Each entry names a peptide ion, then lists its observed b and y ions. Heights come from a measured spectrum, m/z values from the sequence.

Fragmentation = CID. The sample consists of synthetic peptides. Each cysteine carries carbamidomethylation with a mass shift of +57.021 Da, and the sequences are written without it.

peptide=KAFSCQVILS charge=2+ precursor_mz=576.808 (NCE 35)
- 219.134 ... 100 y2
- 332.218 ... 20 y3
- 411.202 ... 20 b7^2
- 434.240 ... 20 b4
- 467.744 ... 190 b8^2
- 524.286 ... 1000 b9^2
- 559.345 ... 40 y5
- 594.270 ... 20 b5
- 722.329 ... 20 b6
- 806.408 ... 70 y7
- 821.397 ... 110 b7
- 934.482 ... 480 b8
- 1047.566 ... 20 b9

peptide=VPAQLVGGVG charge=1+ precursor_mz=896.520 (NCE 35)
- 396.224 ... 30 b4
- 509.308 ... 250 b5
- 608.377 ... 220 b6
- 629.362 ... 30 y7
- 665.398 ... 90 b7
- 700.399 ... 10 y8
- 722.420 ... 340 b8
- 797.452 ... 30 y9
- 821.488 ... 1000 b9

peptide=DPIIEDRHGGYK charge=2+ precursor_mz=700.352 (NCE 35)
- 326.171 ... 20 b3
- 424.219 ... 10 y4
- 439.255 ... 20 b4
- 537.770 ... 30 y9^2
- 561.278 ... 10 y5
- 568.298 ... 20 b5
- 594.312 ... 40 y10^2
- 627.299 ... 50 b11^2
- 642.838 ... 1000 y11^2
- 683.325 ... 50 b6
- 717.379 ... 80 y6
- 832.406 ... 30 y7
- 961.449 ... 50 y8
- 976.485 ... 20 b8
- 1074.533 ... 30 y9

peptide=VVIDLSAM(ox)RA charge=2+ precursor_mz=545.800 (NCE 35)
- 199.144 ... 300 b2
- 246.156 ... 90 y2
- 312.228 ... 150 b3
- 332.676 ... 20 y6^2
- 393.191 ... 190 y3
- 427.255 ... 340 b4
- 446.731 ... 490 y8^2
- 464.229 ... 370 y4
- 496.266 ... 100 y9^2
- 501.276 ... 650 b9^2
- 540.339 ... 20 b5
- 551.261 ... 150 y5
- 627.371 ... 150 b6
- 664.345 ... 250 y6
- 698.408 ... 70 b7
- 779.372 ... 550 y7
- 845.444 ... 110 b8
- 892.456 ... 1000 y8
- 991.524 ... 20 y9

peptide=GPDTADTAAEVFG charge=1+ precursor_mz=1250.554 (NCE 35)
- 557.220 ... 147 b6
- 593.293 ... 29 y6
- 658.268 ... 191 b7
- 694.341 ... 59 y7
- 729.305 ... 147 b8
- 800.342 ... 103 b9
- 809.368 ... 29 y8
- 929.385 ... 279 b10
- 981.452 ... 29 y10
- 1028.453 ... 1000 b11
- 1096.479 ... 15 y11
- 1175.521 ... 691 b12

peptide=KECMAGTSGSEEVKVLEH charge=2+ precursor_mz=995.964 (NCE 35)
- 285.119 ... 20 y2
- 398.203 ... 190 y3
- 418.175 ... 20 b3
- 497.272 ... 130 y4
- 549.216 ... 70 b4
- 563.791 ... 10 y10^2
- 569.729 ... 50 b11^2
- 607.307 ... 50 y11^2
- 620.253 ... 140 b5
- 625.367 ... 190 y5
- 657.830 ... 10 y12^2
- 677.275 ... 70 b6
- 683.784 ... 20 b13^2
- 686.341 ... 10 y13^2
- 721.860 ... 20 y14^2
- 724.435 ... 140 y6
- 747.832 ... 50 b14^2
- 778.322 ... 130 b7
- 787.380 ... 20 y15^2
- 797.366 ... 230 b15^2
- 853.478 ... 380 y7
- 865.354 ... 100 b8
- 867.395 ... 290 y16^2
- 918.429 ... 1000 b17^2
- 922.376 ... 200 b9
- 931.917 ... 300 y17^2
- 982.520 ... 40 y8
- 1009.408 ... 40 b10
- 1069.552 ... 70 y9
- 1126.574 ... 190 y10
- 1138.450 ... 140 b11
- 1213.606 ... 280 y11
- 1267.493 ... 220 b12
- 1314.654 ... 110 y12
- 1366.561 ... 580 b13
- 1371.675 ... 300 y13
- 1442.712 ... 170 y14
- 1494.656 ... 190 b14
- 1573.753 ... 70 y15
- 1593.725 ... 250 b15
- 1706.809 ... 250 b16
- 1733.783 ... 30 y16
- 1835.851 ... 280 b17

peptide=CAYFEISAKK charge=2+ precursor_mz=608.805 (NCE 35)
- 232.075 ... 198 b2
- 275.208 ... 44 y2
- 346.245 ... 44 y3
- 395.138 ... 549 b3
- 411.740 ... 22 y7^2
- 433.277 ... 209 y4
- 493.271 ... 165 y8^2
- 528.790 ... 55 y9^2
- 535.752 ... 22 b9^2
- 542.207 ... 55 b4
- 546.361 ... 264 y5
- 671.249 ... 110 b5
- 675.404 ... 374 y6
- 784.333 ... 88 b6
- 822.472 ... 890 y7
- 871.365 ... 33 b7
- 942.403 ... 55 b8
- 985.535 ... 1000 y8
- 1056.572 ... 55 y9
- 1070.498 ... 55 b9